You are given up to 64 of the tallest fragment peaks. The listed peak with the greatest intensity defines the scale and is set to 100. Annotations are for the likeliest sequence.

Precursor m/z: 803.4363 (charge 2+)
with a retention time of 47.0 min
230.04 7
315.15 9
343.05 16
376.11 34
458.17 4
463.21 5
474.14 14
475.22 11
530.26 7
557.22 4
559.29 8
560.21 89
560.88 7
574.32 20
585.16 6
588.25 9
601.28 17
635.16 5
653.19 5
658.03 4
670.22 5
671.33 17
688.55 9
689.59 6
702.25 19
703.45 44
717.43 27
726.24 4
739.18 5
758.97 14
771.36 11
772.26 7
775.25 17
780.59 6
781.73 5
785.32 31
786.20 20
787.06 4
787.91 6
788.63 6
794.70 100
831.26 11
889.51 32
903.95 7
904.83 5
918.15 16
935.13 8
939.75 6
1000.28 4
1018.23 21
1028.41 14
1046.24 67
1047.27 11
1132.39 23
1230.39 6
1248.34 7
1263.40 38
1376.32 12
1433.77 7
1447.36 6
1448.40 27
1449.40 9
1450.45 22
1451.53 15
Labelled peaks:
y1	376.11
y2	463.21
y3	560.21
y5	775.25
y6	889.51
y7	1018.23
y8	1132.39
y9	1263.40
b1	343.05
b2	474.14
b3	588.25
b5	831.26
b6	918.15
b7	1046.24
b9	1230.39
y4-H2O	670.22
y7-H2O	1000.28
b7-H2O	1028.41
a1	315.15
precursor-H2O++	794.70
b7 isotope	1047.27
Peptide call: [TMT6plex]-IMNENSQPSK[TMT6plex], probability 0.99
Elemental formula: C62[13C]8H118N16[15N]2O22S
Error: -1.1 ppm
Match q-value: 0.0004
Observed mass: 1604.858 Da

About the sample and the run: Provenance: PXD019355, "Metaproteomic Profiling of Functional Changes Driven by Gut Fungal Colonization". Biological source: Mus musculus. Recorded for this sample: material: jejunal tissue. Peptides were produced with trypsin as the protease. Mass spectrometer Orbitrap Fusion Lumos, fragmentation CID. Expect fragment mass errors of up to 0.5 m/z.